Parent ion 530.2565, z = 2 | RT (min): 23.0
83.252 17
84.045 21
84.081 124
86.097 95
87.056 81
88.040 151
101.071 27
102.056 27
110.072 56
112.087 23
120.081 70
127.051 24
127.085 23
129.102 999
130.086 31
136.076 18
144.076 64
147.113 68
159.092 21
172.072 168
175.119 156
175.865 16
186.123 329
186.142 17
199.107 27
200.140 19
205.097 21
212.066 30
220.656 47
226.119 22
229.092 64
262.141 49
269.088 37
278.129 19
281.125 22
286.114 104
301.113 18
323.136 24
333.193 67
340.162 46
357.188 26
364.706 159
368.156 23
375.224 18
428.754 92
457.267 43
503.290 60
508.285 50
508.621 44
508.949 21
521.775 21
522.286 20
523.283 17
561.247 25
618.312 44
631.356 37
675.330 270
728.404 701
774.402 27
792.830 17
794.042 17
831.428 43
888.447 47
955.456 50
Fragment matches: Imm-E-H2O at 84.045; Imm-K-NH3 at 84.081; Imm-L/I at 86.097; a1 at 87.056; Imm-D at 88.040; Imm-E at 102.056; y1-H2O at 129.102; y1-NH3 at 130.086; a2 at 144.076; y1 at 147.113; b2 at 172.072; b3-NH3 at 212.066; b3 at 229.092; y2 at 262.141; b4-NH3 at 269.088; b4 at 286.114; GGGE internal at 301.113; b5-NH3 at 368.156; y3 at 375.224; y6 at 618.312; y7 at 675.330; y8 at 774.402; y9 at 831.428; y10 at 888.447
ID: NGGGVGGGELDK (confidence 99%)
Source protein: Zinc finger protein 703 (ZNF703, Q9H7S9)
Organism: Homo sapiens
Order not fixed by the main ion series: N1-G2, G7-E9

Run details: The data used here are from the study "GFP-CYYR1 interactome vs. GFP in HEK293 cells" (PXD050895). Sample origin: Homo sapiens. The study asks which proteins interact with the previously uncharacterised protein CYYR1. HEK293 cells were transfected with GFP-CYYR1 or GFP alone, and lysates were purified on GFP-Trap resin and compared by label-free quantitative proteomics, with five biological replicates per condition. Recorded for this sample: strain: HEK293; material: cell lysate; extract: GFP-Trap affinity pull-down. For digestion, trypsin was used. The instrument was Q Exactive HF-X, and the fragmentation method was HCD.